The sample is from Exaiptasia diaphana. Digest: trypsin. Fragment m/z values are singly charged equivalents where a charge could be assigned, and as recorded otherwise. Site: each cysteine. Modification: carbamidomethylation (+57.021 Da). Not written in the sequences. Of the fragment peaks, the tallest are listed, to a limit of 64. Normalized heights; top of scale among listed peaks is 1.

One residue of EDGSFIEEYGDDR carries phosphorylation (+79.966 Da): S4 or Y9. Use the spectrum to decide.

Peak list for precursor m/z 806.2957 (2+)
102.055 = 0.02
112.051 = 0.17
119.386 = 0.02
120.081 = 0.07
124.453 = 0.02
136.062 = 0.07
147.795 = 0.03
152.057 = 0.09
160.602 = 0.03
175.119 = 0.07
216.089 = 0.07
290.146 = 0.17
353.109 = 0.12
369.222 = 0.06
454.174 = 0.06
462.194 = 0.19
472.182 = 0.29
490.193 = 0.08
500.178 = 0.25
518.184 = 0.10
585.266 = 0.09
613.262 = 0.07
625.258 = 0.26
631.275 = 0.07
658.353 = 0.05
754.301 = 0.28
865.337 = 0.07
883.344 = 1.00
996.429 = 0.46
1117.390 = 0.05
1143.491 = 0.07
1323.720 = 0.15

The modification is assigned to S4: EDGS(ph)FIEEYGDDR. The ion evidence from y6 at 754.301, y7 at 883.344 and y8 at 996.429 matches a modified S4 and not a modification on Y9.

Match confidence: near certain
Interpreted peaks: 175.119: y1 | 290.146: y2 | 462.194: y4 | 625.258: y5 | 754.301: y6 | 883.344: y7 | 996.429: y8 | 1143.491: y9 | 865.337: y7-18 | 518.184: b5-98 | 631.275: b6-98 | 102.055: a1 | 120.081: immonium F